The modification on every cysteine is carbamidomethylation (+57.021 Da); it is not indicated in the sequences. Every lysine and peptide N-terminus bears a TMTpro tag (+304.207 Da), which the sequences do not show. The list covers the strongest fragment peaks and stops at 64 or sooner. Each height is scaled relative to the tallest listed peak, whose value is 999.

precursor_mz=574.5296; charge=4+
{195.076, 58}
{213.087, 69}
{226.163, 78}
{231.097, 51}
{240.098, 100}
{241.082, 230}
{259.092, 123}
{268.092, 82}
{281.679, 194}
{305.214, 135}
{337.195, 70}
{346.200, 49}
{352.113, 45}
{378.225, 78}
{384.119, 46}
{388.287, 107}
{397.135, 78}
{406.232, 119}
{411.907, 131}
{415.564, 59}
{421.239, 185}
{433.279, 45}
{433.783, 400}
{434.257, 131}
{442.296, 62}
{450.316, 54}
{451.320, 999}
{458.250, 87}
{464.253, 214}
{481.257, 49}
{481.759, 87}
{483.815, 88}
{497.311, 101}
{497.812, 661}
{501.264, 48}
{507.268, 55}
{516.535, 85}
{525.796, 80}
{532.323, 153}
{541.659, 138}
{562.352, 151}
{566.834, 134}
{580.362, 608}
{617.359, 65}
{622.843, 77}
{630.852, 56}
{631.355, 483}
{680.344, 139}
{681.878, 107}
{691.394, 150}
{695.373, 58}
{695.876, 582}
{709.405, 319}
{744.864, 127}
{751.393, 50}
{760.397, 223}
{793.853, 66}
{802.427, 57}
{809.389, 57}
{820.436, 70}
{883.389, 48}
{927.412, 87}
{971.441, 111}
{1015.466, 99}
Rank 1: EKQS[Phospho]S[Phospho]EEEEK
Est. probability: 99%
Modified residues: phosphorylation on S4 and phosphorylation on S5
Molecular formula: C72[13C]21H156N16[15N]6O39P2
Calculated monoisotopic mass: 2294.0902 Da
Cleavages seen: 6 of 9
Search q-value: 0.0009
Taxon: Homo sapiens
Order not fixed by the main ion series: S4-E7
Explained peaks: 226.163 y1(2+); 231.097 internal EE-CO; 241.082 internal EE-H2O; 259.092 internal EE; 281.679 y2-H2O(2+); 305.214 whole tag; 346.200 y3-H2O(2+); 433.783 b2(2+); 434.257 b1; 451.320 y1; 497.812 b3(2+); 532.323 b4-H3PO4(2+); 562.352 y2-H2O; 580.362 y2; 680.344 b6-H3PO4(2+); 691.394 y3-H2O; 709.405 y3; 744.864 b7-H3PO4(2+); 793.853 b7(2+); 809.389 b8-H3PO4(2+); 820.436 y4-H2O

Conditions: The sample is from Homo sapiens. Conditions of this sample: run type: fraction series; extract: Fe-NTA phosphopeptide enrichment; fraction: 2. Digested with trypsin. Acquired on Orbitrap Ascend with HCD.